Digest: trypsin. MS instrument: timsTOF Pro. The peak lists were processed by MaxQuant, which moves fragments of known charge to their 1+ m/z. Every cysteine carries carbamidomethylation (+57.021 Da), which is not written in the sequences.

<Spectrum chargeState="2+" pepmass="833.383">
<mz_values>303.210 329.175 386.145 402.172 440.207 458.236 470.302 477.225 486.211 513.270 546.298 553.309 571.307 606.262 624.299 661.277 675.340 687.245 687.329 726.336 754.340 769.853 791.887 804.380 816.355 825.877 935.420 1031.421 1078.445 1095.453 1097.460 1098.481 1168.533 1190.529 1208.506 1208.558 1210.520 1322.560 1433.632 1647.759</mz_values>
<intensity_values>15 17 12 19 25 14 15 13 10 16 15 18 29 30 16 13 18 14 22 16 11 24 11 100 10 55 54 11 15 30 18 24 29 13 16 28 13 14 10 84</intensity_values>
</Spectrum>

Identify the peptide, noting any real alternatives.
QSIELCMEENEKR
ID confidence: 0.99
Lower-ranked matches: none found

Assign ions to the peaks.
{"303.210": "y2", "440.207": "b4-H2O", "546.298": "y4", "571.307": "b5", "675.340": "y5", "804.380": "y6", "935.420": "y7", "1095.453": "y8", "1190.529": "y9-H2O", "1433.632": "y11-NH3"}

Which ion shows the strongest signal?
m/z 804.380: y6, the last 6 residues (EENEKR), charge 1+.

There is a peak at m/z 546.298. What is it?
The peak at m/z 546.298 is assigned to y4, which represents the last 4 residues (NEKR), charge 1+.